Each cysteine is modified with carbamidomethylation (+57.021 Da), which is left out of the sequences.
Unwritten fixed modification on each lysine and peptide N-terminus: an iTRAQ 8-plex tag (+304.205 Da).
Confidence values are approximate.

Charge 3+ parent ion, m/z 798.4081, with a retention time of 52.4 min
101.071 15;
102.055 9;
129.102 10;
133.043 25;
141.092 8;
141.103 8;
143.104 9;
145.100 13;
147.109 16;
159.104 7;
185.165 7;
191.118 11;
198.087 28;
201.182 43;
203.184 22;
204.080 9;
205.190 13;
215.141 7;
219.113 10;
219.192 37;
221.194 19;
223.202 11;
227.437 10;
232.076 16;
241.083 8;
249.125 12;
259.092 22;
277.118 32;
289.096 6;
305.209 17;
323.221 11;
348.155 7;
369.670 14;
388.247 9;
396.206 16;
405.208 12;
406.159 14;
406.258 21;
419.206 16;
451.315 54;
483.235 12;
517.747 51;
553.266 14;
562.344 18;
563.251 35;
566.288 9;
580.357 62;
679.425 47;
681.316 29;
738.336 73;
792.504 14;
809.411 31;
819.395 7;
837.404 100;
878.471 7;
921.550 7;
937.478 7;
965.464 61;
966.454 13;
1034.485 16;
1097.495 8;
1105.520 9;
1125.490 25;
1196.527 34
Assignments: y1 +K (451.315), y2 +E (580.357), y3 +V (679.425), y4 +L (792.504), y5 +E (921.550), b1 +T (406.258), b2 +C (566.288), b3 +D (681.316), b4 +G (738.336), b5 +V (837.404), b6 +Q (965.464), b7 +C (1125.490), b8 +A (1196.527), y2-H2O (562.344), y4-NH3++ (388.247), b5-H2O (819.395), a5 (809.411), a7 (1097.495), int AF-CO (191.118), int CA-CO (204.080), int AF (219.113), int CA (232.076), int EE (259.092), int FE (277.118), int QC (289.096), int AFE (348.155), int FEE (406.159), Q immonium (101.071), E immonium (102.055), C(cam) immonium (133.043), tag ion (305.209)
Plausible peptides:
* TCDGVQCAFEELVEK (strong)
Cleavages seen: 13 of 14 | Taxon: Capra hircus | Measured neutral mass: 2392.202 Da | Order not fixed by the main ion series: F9-E10

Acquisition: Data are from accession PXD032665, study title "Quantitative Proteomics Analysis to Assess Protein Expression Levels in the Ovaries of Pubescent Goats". The sample analysed here came from Capra hircus. Proteolysis: trypsin. The instrument in this experiment was Q Exactive HF.